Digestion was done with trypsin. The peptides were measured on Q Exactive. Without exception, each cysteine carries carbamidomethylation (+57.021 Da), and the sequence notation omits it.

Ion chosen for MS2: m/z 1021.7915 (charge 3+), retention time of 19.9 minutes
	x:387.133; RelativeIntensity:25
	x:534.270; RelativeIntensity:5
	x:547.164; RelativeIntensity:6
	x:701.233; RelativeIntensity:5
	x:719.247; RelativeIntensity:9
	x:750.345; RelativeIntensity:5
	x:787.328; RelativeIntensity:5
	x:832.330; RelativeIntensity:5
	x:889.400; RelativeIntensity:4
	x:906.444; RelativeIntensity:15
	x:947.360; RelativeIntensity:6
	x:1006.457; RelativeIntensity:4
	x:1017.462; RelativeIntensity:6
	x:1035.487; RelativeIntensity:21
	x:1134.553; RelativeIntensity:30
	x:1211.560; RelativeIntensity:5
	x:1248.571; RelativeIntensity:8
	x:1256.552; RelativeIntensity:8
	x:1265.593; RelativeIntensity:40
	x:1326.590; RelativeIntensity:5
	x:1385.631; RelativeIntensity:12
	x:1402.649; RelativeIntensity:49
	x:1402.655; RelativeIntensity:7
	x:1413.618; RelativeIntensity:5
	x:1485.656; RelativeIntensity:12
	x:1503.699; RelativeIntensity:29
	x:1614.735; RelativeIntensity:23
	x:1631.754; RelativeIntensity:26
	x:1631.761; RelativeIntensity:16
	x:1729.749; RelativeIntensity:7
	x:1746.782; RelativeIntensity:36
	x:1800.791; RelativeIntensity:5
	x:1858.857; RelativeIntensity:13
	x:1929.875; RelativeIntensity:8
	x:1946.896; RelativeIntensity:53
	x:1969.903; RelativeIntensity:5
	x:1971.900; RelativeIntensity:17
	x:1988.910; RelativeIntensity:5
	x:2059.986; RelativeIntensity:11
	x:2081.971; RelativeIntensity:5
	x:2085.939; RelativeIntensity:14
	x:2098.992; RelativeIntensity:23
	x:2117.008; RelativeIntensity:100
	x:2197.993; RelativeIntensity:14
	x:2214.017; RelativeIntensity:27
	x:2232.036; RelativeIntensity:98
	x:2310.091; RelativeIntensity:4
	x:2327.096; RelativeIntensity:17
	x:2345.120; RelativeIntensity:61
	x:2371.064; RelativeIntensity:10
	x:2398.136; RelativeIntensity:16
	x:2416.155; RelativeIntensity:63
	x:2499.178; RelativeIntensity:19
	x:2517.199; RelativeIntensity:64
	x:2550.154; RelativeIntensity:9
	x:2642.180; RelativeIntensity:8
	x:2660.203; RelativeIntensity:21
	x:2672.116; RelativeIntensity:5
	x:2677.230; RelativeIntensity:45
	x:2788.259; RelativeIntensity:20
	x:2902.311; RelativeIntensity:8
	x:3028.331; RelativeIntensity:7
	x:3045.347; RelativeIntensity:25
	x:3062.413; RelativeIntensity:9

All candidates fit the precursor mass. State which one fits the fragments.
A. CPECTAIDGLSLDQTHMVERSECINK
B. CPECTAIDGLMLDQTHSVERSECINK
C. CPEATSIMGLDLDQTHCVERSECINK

The answer is A. Matches (b and y ions) = 23 for A, 18 for B and 8 for C.

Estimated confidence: confident
Marked peaks: 387.133 = b3; 534.270 = y4; 547.164 = b4; 701.233 = b6-H2O; 719.247 = b6; 750.345 = y6; 832.330 = b7; 906.444 = y7; 947.360 = b8; 1035.487 = y8; 1134.553 = y9; 1248.571 = y10-NH3; 1256.552 = b22-H2O 2+; 1265.593 = y10; 1385.631 = y11-NH3; 1402.655 = y11; 1503.699 = y12; 1614.735 = y13-NH3; 1631.761 = y13; 1729.749 = y14-NH3; 1746.782 = y14; 1929.875 = y16-NH3; 1946.896 = y16; 2059.986 = y17; 2098.992 = y18-H2O; 2117.008 = y18; 2214.017 = y19-H2O; 2232.036 = y19; 2327.096 = y20-H2O; 2345.120 = y20; 2398.136 = y21-H2O; 2416.155 = y21; 2499.178 = y22-H2O; 2517.199 = y22; 2660.203 = y23-NH3; 2672.116 = b23-H2O; 2677.230 = y23; 2788.259 = y24-H2O